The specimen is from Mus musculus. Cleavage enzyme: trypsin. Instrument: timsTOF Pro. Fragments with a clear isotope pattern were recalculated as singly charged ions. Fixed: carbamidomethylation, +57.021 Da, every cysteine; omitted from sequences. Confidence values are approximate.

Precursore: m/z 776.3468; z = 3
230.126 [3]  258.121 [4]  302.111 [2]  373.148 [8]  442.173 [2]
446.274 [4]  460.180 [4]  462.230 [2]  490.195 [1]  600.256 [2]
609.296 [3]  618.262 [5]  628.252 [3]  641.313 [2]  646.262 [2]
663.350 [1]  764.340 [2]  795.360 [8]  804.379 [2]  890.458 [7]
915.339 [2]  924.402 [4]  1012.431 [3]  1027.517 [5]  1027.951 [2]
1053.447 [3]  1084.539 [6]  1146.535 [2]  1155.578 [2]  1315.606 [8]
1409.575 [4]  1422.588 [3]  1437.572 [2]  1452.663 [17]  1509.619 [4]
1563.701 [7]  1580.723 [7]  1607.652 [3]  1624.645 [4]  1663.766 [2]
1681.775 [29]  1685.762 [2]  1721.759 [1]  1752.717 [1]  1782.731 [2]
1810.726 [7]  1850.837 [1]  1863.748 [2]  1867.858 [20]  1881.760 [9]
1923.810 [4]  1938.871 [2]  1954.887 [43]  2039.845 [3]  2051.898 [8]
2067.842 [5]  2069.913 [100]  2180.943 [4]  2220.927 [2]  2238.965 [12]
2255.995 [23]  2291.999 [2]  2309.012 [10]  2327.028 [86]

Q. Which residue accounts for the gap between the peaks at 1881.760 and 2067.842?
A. Observed difference: 186.082. Matching residue: tryptophan (W). Residue mass: 186.079.

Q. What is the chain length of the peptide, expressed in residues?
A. 19 residues.

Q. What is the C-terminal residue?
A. The residue is lysine (K).

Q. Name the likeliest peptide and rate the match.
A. AWDSWTQHCAGHDLSEWLK - high, 99%

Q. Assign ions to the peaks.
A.
230.126	a2
258.121	b2
302.111	internal WD
373.148	b3
442.173	b4-18
446.274	y3
460.180	b4
490.195	internal DSWT
628.252	b5-18
646.262	b5
890.458	y7
1012.431	b8
1027.517	y8
1084.539	y9
1155.578	y10
1315.606	y11
1409.575	a12
1437.572	b12
1452.663	y12
1563.701	y13-17
1580.723	y13
1663.766	y14-18
1681.775	y14
1752.717	b15
1850.837	y15-17
1863.748	b16-18
1867.858	y15
1881.760	b16
1954.887	y16
2039.845	a17
2051.898	y17-18
2067.842	b17
2069.913	y17
2180.943	b18
2238.965	y18-17
2255.995	y18
2327.028	prec

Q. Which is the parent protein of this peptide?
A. Sperm acrosome-associated protein 5 (Spaca5, A2AE20), residues 127 to 145.

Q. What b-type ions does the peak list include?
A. b2, b3, b4, b5, b8, b12, b15, b16, b17 and b18.

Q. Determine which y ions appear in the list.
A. y3, y7, y8, y9, y10, y11, y12, y13, y14, y15, y16, y17 and y18.

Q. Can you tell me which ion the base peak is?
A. Ion y17 is the peak at m/z 2069.913: the last 17 residues (DSWTQHCAGHDLSEWLK), charge 1+.